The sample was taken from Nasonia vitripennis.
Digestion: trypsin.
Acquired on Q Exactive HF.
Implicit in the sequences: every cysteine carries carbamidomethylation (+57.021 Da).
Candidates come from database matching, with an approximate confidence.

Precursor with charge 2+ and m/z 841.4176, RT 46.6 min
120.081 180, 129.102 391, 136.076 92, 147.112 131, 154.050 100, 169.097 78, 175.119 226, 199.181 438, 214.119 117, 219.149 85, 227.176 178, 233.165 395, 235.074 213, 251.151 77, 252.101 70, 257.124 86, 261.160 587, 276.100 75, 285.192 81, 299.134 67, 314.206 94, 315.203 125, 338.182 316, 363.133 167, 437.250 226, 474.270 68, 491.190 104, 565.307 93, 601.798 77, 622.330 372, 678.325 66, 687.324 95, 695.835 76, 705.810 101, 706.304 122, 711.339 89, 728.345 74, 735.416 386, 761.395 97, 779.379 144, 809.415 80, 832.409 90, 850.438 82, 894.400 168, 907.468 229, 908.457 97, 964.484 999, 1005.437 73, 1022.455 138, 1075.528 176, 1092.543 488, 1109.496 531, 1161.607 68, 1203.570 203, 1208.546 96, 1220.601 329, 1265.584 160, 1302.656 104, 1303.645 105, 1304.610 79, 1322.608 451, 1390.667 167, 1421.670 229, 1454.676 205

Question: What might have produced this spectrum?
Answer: IFVGGVSQDTSSEEVK (confidence 99%)

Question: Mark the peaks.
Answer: 120.081 is imm. F, 129.102 is y1-H2O, 147.112 is y1, 214.119 is int VGG, 233.165 is a2, 261.160 is b2, 474.270 is b5, 678.325 is y6, 711.339 is y14++, 779.379 is y7, 832.409 is precursor-H2O++, 894.400 is y8, 1005.437 is y9-NH3, 1022.455 is y9, 1109.496 is y10, 1208.546 is y11, 1265.584 is y12, 1304.610 is y13-H2O, 1322.608 is y13, 1421.670 is y14
Probably co-isolated: IISM(+15.99)QQGGDLGQVYR, charge 2, m/z 840.92; its peaks: 175.119 is y1, 227.176 is b2, 314.206 is b3, 338.182 is y2, 437.250 is y3, 565.307 is y4, 622.330 is y5, 735.416 is y6, 850.438 is y7, 964.484 is y9, 1092.543 is y10, 1220.601 is y11